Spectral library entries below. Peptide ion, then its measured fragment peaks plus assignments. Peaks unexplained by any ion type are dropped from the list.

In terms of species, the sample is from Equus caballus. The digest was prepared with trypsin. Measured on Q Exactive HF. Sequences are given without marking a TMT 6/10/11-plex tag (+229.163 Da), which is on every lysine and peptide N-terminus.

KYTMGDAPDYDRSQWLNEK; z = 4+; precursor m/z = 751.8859
136.08[10.7%] (Y immonium)
159.09[20.4%] (W immonium)
230.17[100.0%] (tag ion)
294.22[11.8%] (b1++)
375.75[9.7%] (b2++)
376.28[36.6%] (y1)
426.27[25.6%] (b3++)
491.79[8.0%] (b4++)
505.32[14.6%] (y2)
577.82[97.5%] (b6++)
613.34[19.0%] (b7++)
619.36[27.7%] (y3)
645.36[25.3%] (y8++)
719.38[30.2%] (b9++)
732.44[21.0%] (y4)
784.41[39.0%] (y10++)
858.42[9.0%] (b11++)
890.45[14.2%] (y12++)
918.52[10.8%] (y5)
925.96[31.6%] (y13++)
1133.61[7.2%] (y7)
1154.63[17.7%] (b6)
Match confidence: firm

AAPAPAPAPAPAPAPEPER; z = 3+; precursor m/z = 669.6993
141.10[69.7%] (internal-AP-CO)
169.10[81.8%] (internal-AP)
175.12[11.7%] (y1)
227.10[11.8%] (internal-PE)
230.17[12.3%] (tag ion)
240.13[7.6%] (internal-APA)
266.15[26.1%] (internal-PAP)
273.21[5.7%] (a1)
301.21[19.6%] (b1)
314.16[13.5%] (y5++)
337.19[28.7%] (internal-APAP)
344.25[6.9%] (a2)
372.24[50.8%] (b2)
384.19[15.6%] (y3-NH3)
395.19[5.4%] (internal-PAPE)
398.20[13.8%] (y7++)
401.21[26.9%] (y3)
469.30[9.3%] (b3)
512.34[15.4%] (a4)
540.33[100.0%] (b4)
610.28[5.2%] (y5-NH3)
627.31[37.9%] (y5)
637.39[5.6%] (b5)
680.43[26.4%] (a6)
698.35[7.1%] (y6)
708.42[72.4%] (b6)
795.40[45.8%] (y7)
848.52[7.8%] (a8)
866.44[9.3%] (y8)
876.51[14.8%] (b8)
963.49[53.4%] (y9)
1034.52[6.3%] (y10)
1131.58[32.9%] (y11)
1299.67[5.1%] (y13)
Match confidence: firm